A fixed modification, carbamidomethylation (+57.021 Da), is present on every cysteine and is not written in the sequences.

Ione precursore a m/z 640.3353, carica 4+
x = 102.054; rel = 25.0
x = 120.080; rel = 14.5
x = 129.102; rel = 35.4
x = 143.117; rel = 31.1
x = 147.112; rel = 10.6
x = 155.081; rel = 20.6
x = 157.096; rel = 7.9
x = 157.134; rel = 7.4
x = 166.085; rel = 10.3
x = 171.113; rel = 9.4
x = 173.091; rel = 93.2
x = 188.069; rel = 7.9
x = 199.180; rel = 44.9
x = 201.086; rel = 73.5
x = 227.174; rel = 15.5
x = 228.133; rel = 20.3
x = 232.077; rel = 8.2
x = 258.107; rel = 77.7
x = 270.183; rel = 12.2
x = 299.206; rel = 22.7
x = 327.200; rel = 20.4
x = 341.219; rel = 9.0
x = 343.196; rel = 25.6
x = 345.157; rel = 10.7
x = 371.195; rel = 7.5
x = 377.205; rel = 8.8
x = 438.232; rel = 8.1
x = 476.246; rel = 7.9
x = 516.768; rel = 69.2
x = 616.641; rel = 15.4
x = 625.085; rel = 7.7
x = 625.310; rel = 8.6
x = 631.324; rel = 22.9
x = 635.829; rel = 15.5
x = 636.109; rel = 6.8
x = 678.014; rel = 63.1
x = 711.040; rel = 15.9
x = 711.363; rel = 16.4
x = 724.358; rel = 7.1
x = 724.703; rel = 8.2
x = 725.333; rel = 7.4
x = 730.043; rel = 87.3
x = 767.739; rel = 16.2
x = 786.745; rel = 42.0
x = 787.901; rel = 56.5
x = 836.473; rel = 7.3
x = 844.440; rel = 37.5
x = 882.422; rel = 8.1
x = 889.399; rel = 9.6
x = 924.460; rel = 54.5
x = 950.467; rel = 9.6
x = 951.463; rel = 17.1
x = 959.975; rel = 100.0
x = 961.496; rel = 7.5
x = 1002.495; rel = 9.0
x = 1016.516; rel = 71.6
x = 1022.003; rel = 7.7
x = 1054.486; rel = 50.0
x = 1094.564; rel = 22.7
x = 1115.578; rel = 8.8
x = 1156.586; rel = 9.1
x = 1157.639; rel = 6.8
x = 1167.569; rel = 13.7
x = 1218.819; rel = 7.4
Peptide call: AEGLGVIACIGEKLDEREAGITEK - 0.99
PTMs: only the fixed ones
Calculated monoisotopic mass: 2557.3058 Da
Share of listed intensity explained: 74%
Bond coverage: 12 of 23
From protein: Triosephosphate isomerase (TPI1, P60174)
Organism: Homo sapiens
Precursor neutral mass: 2557.312 Da
Order not fixed by the main ion series: A1-E2, G11-D15, E16-I21, T22-E23
Peaks accounted for: 102.05 -> imm(E), 129.10 -> y1-H2O+, 143.12 -> internal GL-CO, 147.11 -> y1+, 157.10 -> internal GV, 171.11 -> internal GL, 173.09 -> a2+, 201.09 -> b2+, 228.13 -> internal GLG, 258.11 -> b3+, 270.18 -> internal LGV, 327.20 -> internal GLGV, 341.22 -> internal GVIA, 343.20 -> a4+, 345.16 -> internal IAC, 371.20 -> b4+, 377.21 -> y3+, 516.77 -> y9++, 616.64 -> y16+++, 635.83 -> precursor-H2O++++, 678.01 -> y18+++, 711.04 -> y19+++, 730.04 -> y20+++, 767.74 -> y21+++, 786.75 -> y22+++, 787.90 -> y14++, 844.44 -> y15++, 924.46 -> y16++, 951.46 -> y17-NH3++, 959.98 -> y17++, 1016.52 -> y18++, 1094.56 -> y20++

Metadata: In terms of species, the sample is from Homo sapiens. Fragmentation type: HCD.